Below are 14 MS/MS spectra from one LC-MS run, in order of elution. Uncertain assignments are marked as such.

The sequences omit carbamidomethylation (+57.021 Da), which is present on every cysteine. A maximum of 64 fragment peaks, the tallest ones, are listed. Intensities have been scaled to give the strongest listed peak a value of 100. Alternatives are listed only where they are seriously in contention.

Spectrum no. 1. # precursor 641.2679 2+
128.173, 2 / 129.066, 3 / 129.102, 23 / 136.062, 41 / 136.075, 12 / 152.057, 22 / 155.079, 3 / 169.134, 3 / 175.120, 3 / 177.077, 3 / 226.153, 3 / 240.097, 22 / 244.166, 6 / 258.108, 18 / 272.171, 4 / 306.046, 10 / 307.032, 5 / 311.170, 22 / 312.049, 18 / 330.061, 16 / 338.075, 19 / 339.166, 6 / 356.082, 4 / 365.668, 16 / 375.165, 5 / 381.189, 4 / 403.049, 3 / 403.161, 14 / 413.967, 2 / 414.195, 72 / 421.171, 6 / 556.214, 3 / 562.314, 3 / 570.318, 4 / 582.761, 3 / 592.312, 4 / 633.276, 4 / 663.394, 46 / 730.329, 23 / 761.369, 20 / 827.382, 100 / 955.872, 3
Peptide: S(+79.97)STVPPSCNPR (confidence 40%) / SS(+79.97)TVPPSCNPR (confidence 40%) / SST(+79.97)VPPSCNPR (confidence 20%)
The doubt is over which residue is modified.
Ion assignments for the leading candidate: y1 175.12, b3-H3PO4 258.11, y2 272.17, b3-H2O 338.08, b3 356.08, y6++ 365.67, y7++ 414.20, internal PPSCN 556.21, y5 633.28, y6 730.33, y7 827.38

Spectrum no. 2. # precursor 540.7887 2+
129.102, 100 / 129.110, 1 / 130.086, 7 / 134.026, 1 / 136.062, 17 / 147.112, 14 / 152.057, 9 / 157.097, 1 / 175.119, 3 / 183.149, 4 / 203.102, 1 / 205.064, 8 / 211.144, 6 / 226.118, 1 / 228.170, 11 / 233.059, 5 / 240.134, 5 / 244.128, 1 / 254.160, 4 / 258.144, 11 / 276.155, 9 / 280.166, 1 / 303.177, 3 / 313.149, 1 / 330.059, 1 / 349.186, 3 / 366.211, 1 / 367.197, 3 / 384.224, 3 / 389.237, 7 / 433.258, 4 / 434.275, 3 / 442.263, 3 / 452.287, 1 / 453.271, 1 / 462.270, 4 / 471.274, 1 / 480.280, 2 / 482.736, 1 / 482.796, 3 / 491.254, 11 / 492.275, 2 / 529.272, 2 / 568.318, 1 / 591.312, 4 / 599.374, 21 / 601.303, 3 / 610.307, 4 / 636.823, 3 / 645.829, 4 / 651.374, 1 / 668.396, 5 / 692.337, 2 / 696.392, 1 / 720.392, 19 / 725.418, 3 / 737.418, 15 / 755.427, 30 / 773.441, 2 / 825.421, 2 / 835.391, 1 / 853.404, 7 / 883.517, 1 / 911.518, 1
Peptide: VKSS(+79.97)PLIEK (confidence 95%)
Ion assignments: y1-H2O 129.10, y1-NH3 130.09, y1 147.11, b2-NH3 211.14, b2 228.17, y2-H2O 258.14, y2 276.16, b4-H3PO4 384.22, y3 389.24, y8-H3PO4++ 442.26, internal PLIE 453.27, y8-NH3++ 482.74, y8++ 491.25, y5 599.37, y6-H3PO4 668.40, b6 692.34, y7-H3PO4 755.43, y7-H2O 835.39, y7 853.40, y8-H3PO4 883.52

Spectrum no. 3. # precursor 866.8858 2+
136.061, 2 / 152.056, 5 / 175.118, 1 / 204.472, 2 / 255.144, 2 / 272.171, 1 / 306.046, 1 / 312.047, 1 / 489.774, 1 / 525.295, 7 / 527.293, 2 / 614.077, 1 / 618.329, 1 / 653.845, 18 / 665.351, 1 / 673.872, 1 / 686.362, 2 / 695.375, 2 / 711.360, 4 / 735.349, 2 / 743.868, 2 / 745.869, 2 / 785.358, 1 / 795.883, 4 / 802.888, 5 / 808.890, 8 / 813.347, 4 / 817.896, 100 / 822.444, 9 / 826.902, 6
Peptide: SGS(+79.97)DAGEARPPTPASPR (confidence 90%) / S(+79.97)GSDAGEARPPTPASPR (confidence 10%)
The doubt is over which residue is modified.
Ion assignments for the leading candidate: y1 175.12, y2-NH3 255.14, y2 272.17, y9++ 489.77, y10++ 525.30, y5 527.29, y12++ 618.33, y13++ 653.85, y14++ 711.36, y15-H3PO4++ 745.87, b9-H3PO4 813.35, precursor-H3PO4++ 817.90, y8 822.44

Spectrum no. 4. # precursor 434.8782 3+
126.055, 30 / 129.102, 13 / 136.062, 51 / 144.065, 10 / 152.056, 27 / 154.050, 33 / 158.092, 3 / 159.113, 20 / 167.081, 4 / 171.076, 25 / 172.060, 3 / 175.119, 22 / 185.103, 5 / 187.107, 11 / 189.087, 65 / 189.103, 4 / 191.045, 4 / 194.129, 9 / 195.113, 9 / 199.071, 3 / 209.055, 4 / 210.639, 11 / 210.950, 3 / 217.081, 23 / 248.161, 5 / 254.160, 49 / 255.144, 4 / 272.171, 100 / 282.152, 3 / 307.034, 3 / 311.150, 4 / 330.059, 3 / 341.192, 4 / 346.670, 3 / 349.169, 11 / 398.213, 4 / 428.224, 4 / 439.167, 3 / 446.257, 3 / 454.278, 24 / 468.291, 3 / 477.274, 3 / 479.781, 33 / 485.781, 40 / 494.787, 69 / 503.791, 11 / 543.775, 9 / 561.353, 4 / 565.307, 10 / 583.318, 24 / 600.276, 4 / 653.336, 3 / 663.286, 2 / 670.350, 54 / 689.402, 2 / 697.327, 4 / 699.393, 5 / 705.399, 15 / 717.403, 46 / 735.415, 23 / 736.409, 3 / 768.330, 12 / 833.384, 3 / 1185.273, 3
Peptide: SEPRPPISS(+79.97)PR (confidence 98%)
Ion assignments: y1-NH3 158.09, y1 175.12, a2 189.09, b2-H2O 199.07, b2 217.08, y2-H2O 254.16, y2-NH3 255.14, y2 272.17, y3-H3PO4 341.19, y4-H3PO4 428.22, y3 439.17, y8-H3PO4++ 446.26, y9-H3PO4++ 494.79, y9++ 543.78, internal PRPPI 561.35, y7-H3PO4 735.42, y7 833.38

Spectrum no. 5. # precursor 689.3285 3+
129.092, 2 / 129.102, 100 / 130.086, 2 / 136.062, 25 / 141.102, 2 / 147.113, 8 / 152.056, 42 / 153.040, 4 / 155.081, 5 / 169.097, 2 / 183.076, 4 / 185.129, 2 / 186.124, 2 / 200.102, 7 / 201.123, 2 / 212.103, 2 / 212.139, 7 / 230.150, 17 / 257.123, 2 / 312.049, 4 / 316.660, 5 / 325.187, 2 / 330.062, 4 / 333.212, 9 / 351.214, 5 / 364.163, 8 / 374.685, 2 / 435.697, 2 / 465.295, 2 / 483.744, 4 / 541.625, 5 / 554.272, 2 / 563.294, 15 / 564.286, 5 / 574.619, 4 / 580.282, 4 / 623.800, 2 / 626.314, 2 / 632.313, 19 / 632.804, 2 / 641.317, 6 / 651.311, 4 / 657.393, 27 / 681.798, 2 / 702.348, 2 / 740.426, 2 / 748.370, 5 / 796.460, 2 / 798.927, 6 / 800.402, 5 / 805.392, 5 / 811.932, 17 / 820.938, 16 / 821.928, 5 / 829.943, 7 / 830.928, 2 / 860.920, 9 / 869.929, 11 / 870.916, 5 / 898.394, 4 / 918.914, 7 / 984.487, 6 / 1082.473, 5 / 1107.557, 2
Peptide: TKPPRPDS(+79.97)PATT(+79.97)PNISVK (confidence 75%) / TKPPRPDS(+79.97)PAT(+79.97)TPNISVK (confidence 10%)
The doubt is over which residue is modified.
Ion assignments for the leading candidate: y1-H2O 129.10, y1-NH3 130.09, y1 147.11, b2-H2O 212.14, b2 230.15, y3 333.21, y10++ 554.27, y6 657.39, y7-H3PO4 740.43, y16-H3PO4++ 869.93, y16++ 918.91, y10 1107.56

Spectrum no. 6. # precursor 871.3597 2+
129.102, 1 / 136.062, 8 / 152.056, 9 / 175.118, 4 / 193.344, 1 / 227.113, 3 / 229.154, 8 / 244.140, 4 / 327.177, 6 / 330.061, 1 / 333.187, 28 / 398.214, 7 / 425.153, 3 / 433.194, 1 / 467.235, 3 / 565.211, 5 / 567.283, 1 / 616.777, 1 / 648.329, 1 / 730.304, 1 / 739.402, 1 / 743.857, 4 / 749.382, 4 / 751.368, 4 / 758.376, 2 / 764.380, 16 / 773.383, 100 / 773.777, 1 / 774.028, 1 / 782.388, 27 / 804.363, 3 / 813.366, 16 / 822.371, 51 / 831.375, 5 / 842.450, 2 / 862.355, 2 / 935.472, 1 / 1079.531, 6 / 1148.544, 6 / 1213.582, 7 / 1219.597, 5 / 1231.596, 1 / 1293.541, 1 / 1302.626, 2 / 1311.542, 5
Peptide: SRT(+79.97)AS(+79.97)GSSVTSLDGTR (confidence 90%) / S(+79.97)RTAS(+79.97)GSSVTSLDGTR (confidence 5%)
The doubt is over which residue is modified.
Ion assignments for the leading candidate: y1 175.12, b2-NH3 227.11, b2 244.14, b3-H3PO4 327.18, y3 333.19, b4-H3PO4 398.21, b3 425.15, b5-H3PO4 565.21, y6 648.33, y7 749.38, precursor-H3PO4++ 822.37, precursor-H2O++ 862.36, y9 935.47, y11 1079.53, y12-H3PO4 1148.54, y13-H3PO4 1219.60

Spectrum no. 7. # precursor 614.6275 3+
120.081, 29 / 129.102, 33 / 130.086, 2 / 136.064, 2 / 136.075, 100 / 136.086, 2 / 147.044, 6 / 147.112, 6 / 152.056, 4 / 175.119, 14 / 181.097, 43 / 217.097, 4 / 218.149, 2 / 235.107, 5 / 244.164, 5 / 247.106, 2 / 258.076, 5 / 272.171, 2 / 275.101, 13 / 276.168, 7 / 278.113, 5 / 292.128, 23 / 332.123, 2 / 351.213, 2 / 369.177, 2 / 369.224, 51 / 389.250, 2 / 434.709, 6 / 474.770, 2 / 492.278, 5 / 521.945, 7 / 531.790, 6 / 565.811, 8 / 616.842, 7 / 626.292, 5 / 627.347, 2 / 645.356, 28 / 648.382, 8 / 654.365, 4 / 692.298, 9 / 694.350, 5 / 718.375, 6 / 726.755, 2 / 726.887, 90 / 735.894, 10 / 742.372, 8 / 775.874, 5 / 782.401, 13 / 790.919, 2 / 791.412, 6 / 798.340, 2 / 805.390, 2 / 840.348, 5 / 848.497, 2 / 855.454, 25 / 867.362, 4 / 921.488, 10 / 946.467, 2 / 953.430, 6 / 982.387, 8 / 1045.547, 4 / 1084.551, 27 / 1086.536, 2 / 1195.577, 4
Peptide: YQYGGLNSGRPVT(+79.97)PPR (confidence 95%)
Ion assignments: imm. Y 136.08, y1 175.12, y2 272.17, b2-NH3 275.10, y5-H3PO4++ 276.17, internal YGG 278.11, b2 292.13, y3-H2O 351.21, y3 369.22, y9-H3PO4++ 474.77, y10-H3PO4++ 531.79, y12-H3PO4++ 616.84, y13-H3PO4++ 645.36, y6-H3PO4 648.38, y13++ 694.35, y14-H3PO4++ 726.89, y14++ 775.87, y15-H3PO4++ 790.92

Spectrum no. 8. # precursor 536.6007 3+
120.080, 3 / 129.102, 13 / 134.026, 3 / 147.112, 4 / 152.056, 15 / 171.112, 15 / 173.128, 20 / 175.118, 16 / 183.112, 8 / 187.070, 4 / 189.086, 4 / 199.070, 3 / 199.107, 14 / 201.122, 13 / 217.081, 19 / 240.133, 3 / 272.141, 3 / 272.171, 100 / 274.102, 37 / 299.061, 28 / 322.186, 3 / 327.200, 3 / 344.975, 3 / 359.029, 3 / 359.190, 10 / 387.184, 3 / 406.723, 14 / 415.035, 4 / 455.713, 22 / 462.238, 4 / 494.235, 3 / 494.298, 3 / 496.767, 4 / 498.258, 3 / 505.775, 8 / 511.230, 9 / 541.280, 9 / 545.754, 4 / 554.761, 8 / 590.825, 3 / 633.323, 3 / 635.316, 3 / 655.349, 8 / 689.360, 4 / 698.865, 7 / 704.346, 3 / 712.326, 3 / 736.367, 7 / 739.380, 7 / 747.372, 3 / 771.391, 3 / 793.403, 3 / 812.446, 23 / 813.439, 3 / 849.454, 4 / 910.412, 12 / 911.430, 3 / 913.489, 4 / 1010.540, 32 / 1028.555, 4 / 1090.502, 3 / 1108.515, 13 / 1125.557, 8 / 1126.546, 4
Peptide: ISEGLPTPTKMT(+79.97)PR (confidence 90%) / ISEGLPTPT(+79.97)KMTPR (confidence 5%)
The doubt is over which residue is modified.
Ion assignments for the leading candidate: internal GL 171.11, a2 173.13, y1 175.12, b2-H2O 183.11, internal EG 187.07, internal SE-CO 189.09, internal SE-H2O 199.07, internal PT 199.11, b2 201.12, internal SE 217.08, y2 272.17, internal SEG 274.10, internal PTK 327.20, a4 359.19, b4 387.18, y7-H3PO4++ 406.72, y7++ 455.71, y9-H3PO4++ 505.78, y9-H2O++ 545.75, y9++ 554.76, y11-H3PO4++ 590.83, y12-H3PO4++ 655.35, y13-H3PO4++ 698.87, y12++ 704.35, y5 712.33, y7-H3PO4 812.45, y7 910.41, y8-H3PO4 913.49, y9-H3PO4 1010.54, y9-H2O 1090.50, y9 1108.52

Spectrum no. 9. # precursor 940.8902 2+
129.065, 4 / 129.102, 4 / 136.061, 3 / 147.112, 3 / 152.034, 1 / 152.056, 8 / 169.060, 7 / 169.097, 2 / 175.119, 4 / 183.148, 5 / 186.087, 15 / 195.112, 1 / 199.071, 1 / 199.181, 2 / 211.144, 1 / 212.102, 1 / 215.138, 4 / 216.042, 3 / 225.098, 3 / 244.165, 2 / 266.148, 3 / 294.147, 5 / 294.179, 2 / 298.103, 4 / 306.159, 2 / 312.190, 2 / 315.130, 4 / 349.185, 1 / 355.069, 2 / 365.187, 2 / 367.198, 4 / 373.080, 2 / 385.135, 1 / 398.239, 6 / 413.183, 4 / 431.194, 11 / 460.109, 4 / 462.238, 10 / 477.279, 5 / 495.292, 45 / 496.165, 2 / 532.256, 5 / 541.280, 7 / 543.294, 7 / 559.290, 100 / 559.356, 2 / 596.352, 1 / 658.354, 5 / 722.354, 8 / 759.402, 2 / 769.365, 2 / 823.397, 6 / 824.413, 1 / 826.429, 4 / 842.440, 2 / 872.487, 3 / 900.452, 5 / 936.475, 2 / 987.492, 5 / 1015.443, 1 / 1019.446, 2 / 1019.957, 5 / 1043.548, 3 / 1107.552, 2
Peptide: GQESEY(+79.97)GNITYPPAM(+15.99)K (confidence 50%) / GQES(+79.97)EYGNITYPPAM(+15.99)K (confidence 45%)
The doubt is over which residue is modified.
Ion assignments for the leading candidate: y1-H2O 129.10, y1 147.11, b2-NH3 169.06, internal PA 169.10, b2 186.09, internal PP 195.11, internal IT 215.14, imm. Y(ph) 216.04, internal PPA 266.15, y2 294.15, b3-NH3 298.10, b3 315.13, internal EY(+79.97)-H2O 355.07, y3 365.19, internal EY(+79.97) 373.08, b4-NH3 385.14, y4-CH4SO 398.24, internal PPAM(+15.99) 413.18, internal SEY(+79.97) 460.11, y4 462.24, y5-CH4SO 495.29, y5 559.29, y6-CH4SO 658.35, y6 722.35, y7-CH4SO 759.40, y7 823.40, y8-CH4SO 872.49, y10-CH4SO 1043.55, y10 1107.55

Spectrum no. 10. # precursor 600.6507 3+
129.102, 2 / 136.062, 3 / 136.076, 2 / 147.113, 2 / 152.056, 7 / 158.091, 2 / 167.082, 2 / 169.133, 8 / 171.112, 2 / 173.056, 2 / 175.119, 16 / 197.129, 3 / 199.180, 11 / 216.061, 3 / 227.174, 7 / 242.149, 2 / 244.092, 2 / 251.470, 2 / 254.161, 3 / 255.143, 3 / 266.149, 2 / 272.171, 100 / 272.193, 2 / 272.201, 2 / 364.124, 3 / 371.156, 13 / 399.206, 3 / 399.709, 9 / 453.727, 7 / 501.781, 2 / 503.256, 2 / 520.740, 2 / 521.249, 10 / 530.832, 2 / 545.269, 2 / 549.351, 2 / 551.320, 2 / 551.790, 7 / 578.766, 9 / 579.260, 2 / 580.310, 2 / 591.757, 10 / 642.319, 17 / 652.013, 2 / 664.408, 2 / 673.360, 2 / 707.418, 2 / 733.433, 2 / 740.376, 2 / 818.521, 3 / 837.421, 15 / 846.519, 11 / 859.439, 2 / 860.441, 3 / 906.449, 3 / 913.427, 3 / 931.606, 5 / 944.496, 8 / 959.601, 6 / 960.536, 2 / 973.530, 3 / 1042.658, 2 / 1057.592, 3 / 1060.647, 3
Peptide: LLS(+79.97)PRPSLLTPTGDPR (confidence 85%) / LLSPRPS(+79.97)LLTPTGDPR (confidence 15%)
The doubt is over which residue is modified.
Ion assignments for the leading candidate: y1-NH3 158.09, internal GD 173.06, y1 175.12, a2 199.18, b2 227.17, y2-H2O 254.16, y2-NH3 255.14, y2 272.17, internal PTGD 371.16, b10-H3PO4++ 530.83, y5 545.27, b5-H3PO4 549.35, y6 642.32, b7-H3PO4 733.43, b8-H3PO4 846.52, b8 944.50, b9-H3PO4 959.60, b10-H3PO4 1060.65

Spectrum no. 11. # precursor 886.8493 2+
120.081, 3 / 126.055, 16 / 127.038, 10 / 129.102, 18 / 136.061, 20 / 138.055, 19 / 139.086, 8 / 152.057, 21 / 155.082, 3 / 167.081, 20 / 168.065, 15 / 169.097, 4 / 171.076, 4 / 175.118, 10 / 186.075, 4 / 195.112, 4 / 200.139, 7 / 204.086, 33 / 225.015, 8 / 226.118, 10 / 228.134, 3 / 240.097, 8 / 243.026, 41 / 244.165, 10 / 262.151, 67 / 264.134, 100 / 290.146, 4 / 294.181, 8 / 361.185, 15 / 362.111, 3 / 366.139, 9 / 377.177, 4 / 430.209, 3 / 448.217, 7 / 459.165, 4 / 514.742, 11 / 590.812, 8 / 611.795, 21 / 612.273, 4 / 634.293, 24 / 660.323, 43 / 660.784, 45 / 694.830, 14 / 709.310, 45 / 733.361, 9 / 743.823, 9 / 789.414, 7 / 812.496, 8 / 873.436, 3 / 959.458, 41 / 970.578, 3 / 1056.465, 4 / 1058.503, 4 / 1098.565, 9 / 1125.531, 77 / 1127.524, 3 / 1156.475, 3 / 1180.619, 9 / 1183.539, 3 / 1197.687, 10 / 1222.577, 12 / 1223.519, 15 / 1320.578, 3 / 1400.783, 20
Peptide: STS(+79.97)PPPS(+79.97)PEVWADSR (confidence 85%) / S(+79.97)TSPPPS(+79.97)PEVWADSR (confidence 10%)
The doubt is over which residue is modified.
Ion assignments for the leading candidate: b2-H2O 171.08, y1 175.12, internal PP 195.11, y2 262.15, internal S(+79.97)PP 362.11, y3 377.18, y4-H2O 430.21, y4 448.22, internal S(+79.97)PPP 459.17, y9-H3PO4++ 514.74, y11-H3PO4++ 611.80, y5 634.29, y12-H3PO4++ 660.32, y11++ 660.78, y12++ 709.31, y6 733.36, y13-H3PO4++ 743.82, y8 959.46, y10-H3PO4 1125.53, y11-H3PO4 1222.58

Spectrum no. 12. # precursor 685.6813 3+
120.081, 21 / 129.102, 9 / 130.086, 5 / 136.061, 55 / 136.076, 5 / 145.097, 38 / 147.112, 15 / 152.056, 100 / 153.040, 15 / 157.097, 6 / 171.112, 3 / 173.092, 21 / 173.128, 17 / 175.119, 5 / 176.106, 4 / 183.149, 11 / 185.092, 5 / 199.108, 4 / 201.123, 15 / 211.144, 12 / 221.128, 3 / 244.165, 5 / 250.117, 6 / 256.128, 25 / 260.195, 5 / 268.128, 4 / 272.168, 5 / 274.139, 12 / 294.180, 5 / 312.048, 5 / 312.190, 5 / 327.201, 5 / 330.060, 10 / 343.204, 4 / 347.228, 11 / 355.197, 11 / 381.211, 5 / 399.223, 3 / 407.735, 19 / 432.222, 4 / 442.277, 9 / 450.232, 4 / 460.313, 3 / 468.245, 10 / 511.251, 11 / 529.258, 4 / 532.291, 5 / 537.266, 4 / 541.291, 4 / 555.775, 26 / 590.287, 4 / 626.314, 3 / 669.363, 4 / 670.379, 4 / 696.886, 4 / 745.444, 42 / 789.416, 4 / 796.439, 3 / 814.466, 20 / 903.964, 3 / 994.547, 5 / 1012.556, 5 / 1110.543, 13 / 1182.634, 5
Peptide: TATVSSPLTSPTS(+79.97)PSTLSLK (confidence 90%)
Ion assignments: y1-H2O 129.10, y1-NH3 130.09, a2 145.10, y1 147.11, b2 173.09, b3-H2O 256.13, y2 260.20, b3 274.14, internal PLT-H2O 294.18, internal PLT 312.19, y3 347.23, b4-H2O 355.20, internal SPLT 399.22, y8-H3PO4++ 407.74, y4 460.31, b6-H2O 529.26, y10++ 555.78, y11-H2O++ 590.29, b7-H2O 626.31, y7 745.44, y8-H3PO4 814.47, y10 1110.54

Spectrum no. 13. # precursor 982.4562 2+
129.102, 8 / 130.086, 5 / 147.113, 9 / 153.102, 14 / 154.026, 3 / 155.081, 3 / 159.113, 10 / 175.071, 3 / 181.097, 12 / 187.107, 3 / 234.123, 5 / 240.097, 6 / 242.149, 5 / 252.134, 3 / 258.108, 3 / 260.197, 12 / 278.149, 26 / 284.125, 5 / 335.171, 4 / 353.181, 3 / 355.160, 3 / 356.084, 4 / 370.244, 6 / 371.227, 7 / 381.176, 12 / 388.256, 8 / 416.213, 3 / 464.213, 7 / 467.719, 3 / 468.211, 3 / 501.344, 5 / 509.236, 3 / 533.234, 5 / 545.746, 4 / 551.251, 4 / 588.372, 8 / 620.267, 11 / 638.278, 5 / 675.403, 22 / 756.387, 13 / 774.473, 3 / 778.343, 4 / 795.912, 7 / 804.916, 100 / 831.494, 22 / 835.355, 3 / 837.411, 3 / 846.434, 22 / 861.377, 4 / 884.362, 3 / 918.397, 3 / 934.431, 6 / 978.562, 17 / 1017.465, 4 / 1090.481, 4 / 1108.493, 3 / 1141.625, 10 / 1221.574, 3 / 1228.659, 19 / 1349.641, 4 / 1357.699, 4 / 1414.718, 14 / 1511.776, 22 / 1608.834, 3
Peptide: SST(+79.97)PPGESYFGVSSLQLK (confidence 95%)
Ion assignments: y1-H2O 129.10, y1-NH3 130.09, y1 147.11, internal PG 155.08, internal VS-CO 159.11, b2 175.07, internal VS 187.11, internal LQ 242.15, internal PPG 252.13, b3-H3PO4 258.11, y2 260.20, internal PGE 284.13, b4-H3PO4 355.16, b3 356.08, y3-H2O 370.24, y3-NH3 371.23, internal PPGE 381.18, y3 388.26, internal SSLQ 416.21, internal PPGES 468.21, y4 501.34, b6-H3PO4 509.24, y5 588.37, b7-H3PO4 638.28, y6 675.40, y14++ 756.39, y7 774.47, y15-H2O++ 795.91, y15++ 804.92, y8 831.49, y16-H3PO4++ 846.43, y9 978.56, y10 1141.63, y11 1228.66, y12 1357.70, y13 1414.72, y14 1511.78, y15 1608.83

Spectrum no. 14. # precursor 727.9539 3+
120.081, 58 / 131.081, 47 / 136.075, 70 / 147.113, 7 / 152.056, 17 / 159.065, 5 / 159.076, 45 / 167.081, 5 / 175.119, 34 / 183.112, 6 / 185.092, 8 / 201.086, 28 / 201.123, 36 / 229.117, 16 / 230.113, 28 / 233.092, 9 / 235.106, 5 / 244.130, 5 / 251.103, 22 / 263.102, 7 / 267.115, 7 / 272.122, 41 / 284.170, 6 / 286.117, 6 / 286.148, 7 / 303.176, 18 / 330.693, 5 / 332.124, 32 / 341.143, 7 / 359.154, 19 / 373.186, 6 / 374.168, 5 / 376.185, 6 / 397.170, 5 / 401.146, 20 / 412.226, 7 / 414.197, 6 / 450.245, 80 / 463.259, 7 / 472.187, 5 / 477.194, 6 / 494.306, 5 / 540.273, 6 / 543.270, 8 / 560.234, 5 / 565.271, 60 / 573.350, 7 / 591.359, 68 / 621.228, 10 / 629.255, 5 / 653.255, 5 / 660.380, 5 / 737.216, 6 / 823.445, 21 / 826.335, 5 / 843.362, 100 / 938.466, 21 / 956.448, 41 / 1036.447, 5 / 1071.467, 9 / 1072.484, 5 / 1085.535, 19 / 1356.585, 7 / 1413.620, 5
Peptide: SAAEMYGSS(+79.97)FDLDYDFQR (confidence 55%) / SAAEMYGS(+79.97)SFDLDYDFQR (confidence 40%)
The doubt is over which residue is modified.
Ion assignments for the leading candidate: imm. F 120.08, a2 131.08, imm. Y 136.08, b2 159.08, y1 175.12, internal AE 201.09, internal DL-CO 201.12, internal DL 229.12, b3 230.11, internal FD-CO 235.11, internal FD 263.10, internal AAE 272.12, y2-NH3 286.15, y2 303.18, internal AEM 332.12, b4-H2O 341.14, b4 359.15, internal FDL 376.19, y3 450.25, b5-H2O 472.19, y4 565.27, b6 653.26, y6-NH3 826.34, y6 843.36, y7 956.45, y8 1071.47

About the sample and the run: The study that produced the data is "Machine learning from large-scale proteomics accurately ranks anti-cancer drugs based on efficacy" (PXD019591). Species sampled: Homo sapiens. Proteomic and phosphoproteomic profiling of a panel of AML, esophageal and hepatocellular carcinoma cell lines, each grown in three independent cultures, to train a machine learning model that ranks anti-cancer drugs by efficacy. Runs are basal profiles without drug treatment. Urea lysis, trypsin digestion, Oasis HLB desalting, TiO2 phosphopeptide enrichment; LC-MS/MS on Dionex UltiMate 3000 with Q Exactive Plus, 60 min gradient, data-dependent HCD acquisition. The sample: material: cancer cell line. Digest: trypsin. Spectra were acquired by HCD fragmentation; the instrument was Q Exactive Plus.